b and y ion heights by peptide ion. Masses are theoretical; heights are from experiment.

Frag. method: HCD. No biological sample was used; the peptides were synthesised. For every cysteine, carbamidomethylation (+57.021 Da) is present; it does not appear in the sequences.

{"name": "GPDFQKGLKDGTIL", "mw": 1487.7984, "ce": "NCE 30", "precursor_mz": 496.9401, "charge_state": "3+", "data": [[1086.558, 0.030, "b10"], [971.531, 0.050, "b9"], [843.436, 0.210, "b8"], [759.461, 0.020, "y7"], [730.352, 0.040, "b7"], [679.359, 0.180, "b13^2"], [673.330, 0.080, "b6"], [667.869, 0.130, "y12^2"], [646.377, 0.030, "y6"], [622.817, 0.430, "b12^2"], [610.356, 0.040, "y11^2"], [572.293, 0.120, "b11^2"], [545.235, 0.080, "b5"], [543.783, 0.040, "b10^2"], [486.269, 0.030, "b9^2"], [417.177, 0.080, "b4"], [270.108, 0.340, "b3"], [245.186, 0.090, "y2"], [155.081, 0.190, "b2"], [132.102, 1.000, "y1"]]}

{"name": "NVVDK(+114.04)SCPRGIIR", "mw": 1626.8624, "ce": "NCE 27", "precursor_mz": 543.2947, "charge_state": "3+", "data": [[757.417, 0.030, "y12^2"], [707.883, 1.000, "y11^2"], [658.349, 0.350, "y10^2"], [600.835, 0.120, "y9^2"], [479.766, 0.070, "y8^2"], [436.250, 0.020, "y7^2"], [356.235, 0.010, "y6^2"], [313.187, 0.030, "b3"], [214.119, 0.140, "b2"], [175.119, 0.010, "y1"]]}

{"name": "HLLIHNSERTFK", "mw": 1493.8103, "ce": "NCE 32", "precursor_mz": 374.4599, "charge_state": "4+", "data": [[1018.506, 0.020, "y8"], [881.448, 0.180, "y7"], [767.405, 0.170, "y6"], [680.373, 0.070, "y5"], [622.841, 0.020, "y10^2"], [614.377, 0.030, "b5"], [601.325, 0.010, "b10^2"], [566.299, 0.060, "y9^2"], [551.330, 0.060, "y4"], [550.802, 0.020, "b9^2"], [509.757, 0.390, "y8^2"], [477.318, 0.460, "b4"], [472.751, 0.020, "b8^2"], [450.242, 0.060, "b11^3"], [441.227, 0.190, "y7^2"], [408.230, 0.040, "b7^2"], [401.219, 0.050, "b10^3"], [395.229, 0.050, "y3"], [384.206, 0.150, "y6^2"], [377.868, 0.030, "y9^3"], [367.537, 0.130, "b9^3"], [364.714, 0.100, "b6^2"], [364.234, 0.750, "b3"], [340.174, 0.160, "y8^3"], [307.692, 0.190, "b5^2"], [294.181, 0.060, "y2"], [276.169, 0.040, "y4^2"], [251.150, 1.000, "b2"], [147.113, 0.190, "y1"]]}

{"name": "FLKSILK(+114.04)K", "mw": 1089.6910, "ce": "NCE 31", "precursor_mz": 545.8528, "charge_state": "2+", "data": [[944.593, 0.080, "b7"], [943.630, 0.050, "y7"], [830.546, 0.690, "y6"], [702.455, 1.000, "b6"], [615.419, 0.190, "y4"], [589.371, 0.040, "b5"], [502.335, 0.270, "y3"], [476.287, 0.080, "b4"], [472.319, 0.210, "y7^2"], [415.777, 0.710, "y6^2"], [389.251, 0.290, "y2"], [261.160, 0.160, "b2"], [147.113, 0.090, "y1"]]}

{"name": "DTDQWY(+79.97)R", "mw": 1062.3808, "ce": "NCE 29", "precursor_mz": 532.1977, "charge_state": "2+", "data": [[847.313, 0.810, "y5"], [732.286, 0.110, "y4"], [604.228, 1.000, "y3"], [460.167, 0.060, "b4"], [424.160, 0.060, "y5^2"], [418.149, 0.560, "y2"], [366.647, 0.020, "y4^2"], [332.109, 0.080, "b3"], [217.082, 0.340, "b2"], [175.119, 0.170, "y1"]]}

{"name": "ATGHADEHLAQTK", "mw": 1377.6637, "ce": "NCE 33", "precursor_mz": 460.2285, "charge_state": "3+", "data": [[1012.506, 0.390, "y9"], [941.469, 0.200, "y8"], [932.422, 0.060, "b9"], [826.442, 0.080, "y7"], [819.338, 0.200, "b8"], [697.399, 0.110, "y6"], [682.279, 0.230, "b7"], [654.321, 0.230, "y12^2"], [603.797, 0.550, "y11^2"], [575.286, 0.440, "y10^2"], [566.263, 0.250, "b11^2"], [560.340, 0.830, "y5"], [553.237, 0.280, "b6"], [506.757, 0.480, "y9^2"], [502.233, 0.210, "b10^2"], [471.238, 0.100, "y8^2"], [466.715, 0.260, "b9^2"], [447.256, 1.000, "y4"], [438.210, 0.080, "b5"], [413.725, 0.430, "y7^2"], [410.173, 0.500, "b8^2"], [376.219, 0.180, "y3"], [367.172, 0.190, "b4"], [349.203, 0.270, "y6^2"], [280.674, 0.040, "y5^2"], [248.160, 0.560, "y2"], [230.114, 0.090, "b3"], [173.092, 0.350, "b2"], [147.113, 0.400, "y1"]]}